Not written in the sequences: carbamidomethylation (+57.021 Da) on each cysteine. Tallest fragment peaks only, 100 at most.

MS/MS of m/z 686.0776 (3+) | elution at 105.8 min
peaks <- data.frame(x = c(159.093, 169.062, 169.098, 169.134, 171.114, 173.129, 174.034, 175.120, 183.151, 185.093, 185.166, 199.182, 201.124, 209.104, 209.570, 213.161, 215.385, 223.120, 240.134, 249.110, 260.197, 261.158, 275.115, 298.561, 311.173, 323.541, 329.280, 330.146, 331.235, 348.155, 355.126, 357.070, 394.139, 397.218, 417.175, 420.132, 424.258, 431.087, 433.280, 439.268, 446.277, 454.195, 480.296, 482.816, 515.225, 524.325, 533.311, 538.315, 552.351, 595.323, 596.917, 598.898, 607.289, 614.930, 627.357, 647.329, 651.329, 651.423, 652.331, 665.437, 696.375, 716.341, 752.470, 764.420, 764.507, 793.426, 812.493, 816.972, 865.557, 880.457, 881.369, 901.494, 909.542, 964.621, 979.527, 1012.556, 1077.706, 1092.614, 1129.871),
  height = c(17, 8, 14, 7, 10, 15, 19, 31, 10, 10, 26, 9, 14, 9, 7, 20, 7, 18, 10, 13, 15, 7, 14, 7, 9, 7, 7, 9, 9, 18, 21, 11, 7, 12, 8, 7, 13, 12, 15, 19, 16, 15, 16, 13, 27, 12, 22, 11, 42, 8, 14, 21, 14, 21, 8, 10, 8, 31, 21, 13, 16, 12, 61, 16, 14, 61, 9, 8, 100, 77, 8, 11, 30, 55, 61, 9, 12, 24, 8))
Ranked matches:
1. SLIKPGGVLVLVSPYSWLK (very strong, 99%)
Mods: none
Chemical formula: C100H162N22O24
Calculated monoisotopic mass: 2055.2132 Da
Mass error: -1.1 ppm
Share of listed intensity explained: 50%
Cleavages seen: 11 of 18
Taxon: Chlamydomonas reinhardtii
Assignments: 865.557 = b9+ | 880.457 = y7+ | 979.527 = y8+ | 793.426 = y6+ | 752.470 = b8+ | 964.621 = b10+ | 185.166 = internal VL-CO | 1092.614 = y9+ | 533.311 = y4+ | 213.161 = internal VL | 348.155 = internal SPY | 159.093 = imm W | 446.277 = y3+ | 696.375 = y5+ | 173.129 = a2+ | 260.197 = y2+ | 433.280 = b9++ | 201.124 = b2+ | 482.816 = b10++ | 424.258 = internal PGGVL | 397.218 = y6++ | 1077.706 = b11+ | 185.093 = internal SP | 330.146 = internal SPY-H2O | 311.173 = internal PGGV

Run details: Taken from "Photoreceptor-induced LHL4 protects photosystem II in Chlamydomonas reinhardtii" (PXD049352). The sample was prepared from Chlamydomonas reinhardtii. Digestion of the proteins employed trypsin. The mass spectrometer used for acquisition was Orbitrap Exploris 480.